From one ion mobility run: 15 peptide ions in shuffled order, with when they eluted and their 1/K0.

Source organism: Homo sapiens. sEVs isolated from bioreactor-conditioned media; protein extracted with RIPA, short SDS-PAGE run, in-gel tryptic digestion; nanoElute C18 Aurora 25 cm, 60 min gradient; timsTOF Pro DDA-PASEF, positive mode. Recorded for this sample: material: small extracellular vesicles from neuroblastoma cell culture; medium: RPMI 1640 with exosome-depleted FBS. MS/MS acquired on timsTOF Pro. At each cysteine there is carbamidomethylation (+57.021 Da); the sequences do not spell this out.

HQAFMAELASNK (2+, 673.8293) RT 20.5 min; 1/K0 = 0.960
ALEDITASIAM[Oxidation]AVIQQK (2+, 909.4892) RT 51.4 min; 1/K0 = 1.219
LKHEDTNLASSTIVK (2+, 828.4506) RT 14.9 min; 1/K0 = 1.085
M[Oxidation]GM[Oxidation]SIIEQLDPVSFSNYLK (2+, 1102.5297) RT 53.3 min; 1/K0 = 1.257
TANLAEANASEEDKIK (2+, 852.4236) RT 16.1 min; 1/K0 = 1.141
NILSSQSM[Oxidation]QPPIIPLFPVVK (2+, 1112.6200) RT 54.3 min; 1/K0 = 1.225
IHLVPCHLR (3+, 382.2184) RT 16.0 min; 1/K0 = 0.749
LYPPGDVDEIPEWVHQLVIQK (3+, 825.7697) RT 54.7 min; 1/K0 = 1.023
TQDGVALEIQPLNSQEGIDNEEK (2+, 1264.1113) RT 37.0 min; 1/K0 = 1.271
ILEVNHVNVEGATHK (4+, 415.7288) RT 17.7 min; 1/K0 = 0.766
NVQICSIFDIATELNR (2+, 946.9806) RT 54.8 min; 1/K0 = 1.140
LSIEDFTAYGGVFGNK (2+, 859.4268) RT 49.5 min; 1/K0 = 1.093
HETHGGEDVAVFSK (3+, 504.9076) RT 12.7 min; 1/K0 = 0.801
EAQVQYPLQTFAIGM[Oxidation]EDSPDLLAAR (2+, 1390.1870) RT 50.2 min; 1/K0 = 1.367
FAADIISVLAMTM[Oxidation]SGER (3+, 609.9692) RT 53.4 min; 1/K0 = 0.930